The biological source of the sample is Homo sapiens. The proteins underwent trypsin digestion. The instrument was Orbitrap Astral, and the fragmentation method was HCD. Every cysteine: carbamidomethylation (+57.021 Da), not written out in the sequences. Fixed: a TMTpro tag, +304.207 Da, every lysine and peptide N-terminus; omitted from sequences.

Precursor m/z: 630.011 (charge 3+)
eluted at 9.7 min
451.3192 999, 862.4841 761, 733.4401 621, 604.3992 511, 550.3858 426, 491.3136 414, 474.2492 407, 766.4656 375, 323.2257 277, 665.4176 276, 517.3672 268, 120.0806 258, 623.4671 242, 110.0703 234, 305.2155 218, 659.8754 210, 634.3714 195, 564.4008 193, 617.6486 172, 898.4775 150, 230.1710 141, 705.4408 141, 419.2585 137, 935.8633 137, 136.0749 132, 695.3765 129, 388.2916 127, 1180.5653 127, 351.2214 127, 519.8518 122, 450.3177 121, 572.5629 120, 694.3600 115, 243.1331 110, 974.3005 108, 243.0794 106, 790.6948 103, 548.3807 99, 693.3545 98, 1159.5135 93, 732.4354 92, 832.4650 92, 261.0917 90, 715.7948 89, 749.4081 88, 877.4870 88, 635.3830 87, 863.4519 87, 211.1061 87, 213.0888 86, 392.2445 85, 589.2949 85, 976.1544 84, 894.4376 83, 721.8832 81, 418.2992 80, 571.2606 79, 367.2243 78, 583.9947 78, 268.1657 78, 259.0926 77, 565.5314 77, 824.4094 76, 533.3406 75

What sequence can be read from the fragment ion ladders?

The uncharged mass of the precursor at m/z 630.011 (3+) is 1887.011 Da.

y series | from C-terminus | start H2O + H+ (19.018):
y1 451.3192: +432.3014 = K(+304.21)
y2 550.3858: +99.0666 = V
y3 665.4176: +115.0318 = D
y4 766.4656: +101.0480 = T
Last y ion to whole peptide (MH+): 1121.55 = an open gap

b ions, from the N-terminus, starting at a proton (1.007):
b1 392.2445: +391.2372 = S with the terminal +304.21
b2 491.3136: +99.0691 = V
b3 604.3992: +113.0856 = L/I
b4 733.4401: +129.0409 = E
b5 862.4841: +129.0440 = E

Between the cleavages of b 862.4841 and y 766.4656, by the precursor mass: 260.08 = a gap consistent with E + M

Sequence with mass gaps: SVLEE<gap 260.08>TDVK. Mass does not tell L from I, so L stands for either.

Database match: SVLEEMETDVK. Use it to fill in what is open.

260.08: ME, 260.083 by calculation
Whole peptide: calculated 1887.016 Da, measured 1887.011.

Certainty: high
Assignments: 305.2155 (whole tag); 392.2445 (b1); 451.3192 (y1); 491.3136 (b2); 550.3858 (y2); 604.3992 (b3); 665.4176 (y3); 705.4408 (a4); 733.4401 (b4); 766.4656 (y4); 862.4841 (b5); 877.4870 (y5-H2O)